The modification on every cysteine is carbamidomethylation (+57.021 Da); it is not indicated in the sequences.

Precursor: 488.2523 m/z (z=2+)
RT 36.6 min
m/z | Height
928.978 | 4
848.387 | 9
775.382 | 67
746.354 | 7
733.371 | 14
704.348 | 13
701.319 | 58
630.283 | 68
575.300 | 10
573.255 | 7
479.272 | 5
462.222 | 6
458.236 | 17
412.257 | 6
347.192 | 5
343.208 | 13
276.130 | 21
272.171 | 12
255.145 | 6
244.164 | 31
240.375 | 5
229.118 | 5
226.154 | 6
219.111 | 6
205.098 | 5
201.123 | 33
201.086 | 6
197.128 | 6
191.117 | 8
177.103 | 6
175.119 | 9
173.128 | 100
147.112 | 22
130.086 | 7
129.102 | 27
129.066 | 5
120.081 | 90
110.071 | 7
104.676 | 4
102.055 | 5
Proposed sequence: TVAELDAEK (near certain)
Chemical formula: C41H70N10O17 | Calculated mass: 974.4920 Da | Error: -2.0 ppm | Share of listed intensity explained: 44% | Protein: NAD(P) transhydrogenase, mitochondrial (LOC100766566, A0A8C2MVI4) | Location: 454-462 | Observed mass: 974.490 Da
Identified fragments:
ion	m/z
E immonium	102.06
y1-H2O	129.10
y1-NH3	130.09
y1	147.11
a2	173.13
b2	201.12
a3	244.16
y3	347.19
y4	462.22
y5	575.30
y6	704.35
y7	775.38

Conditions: Sample organism: Cricetulus griseus. Experimental condition: strain: CHO-K1 (monoclonal antibody producing); material: cells; medium: SFM-II; treatment: 37 °C (no shift). Protease: trypsin. Spectra were acquired by HCD fragmentation; the instrument was Orbitrap Eclipse.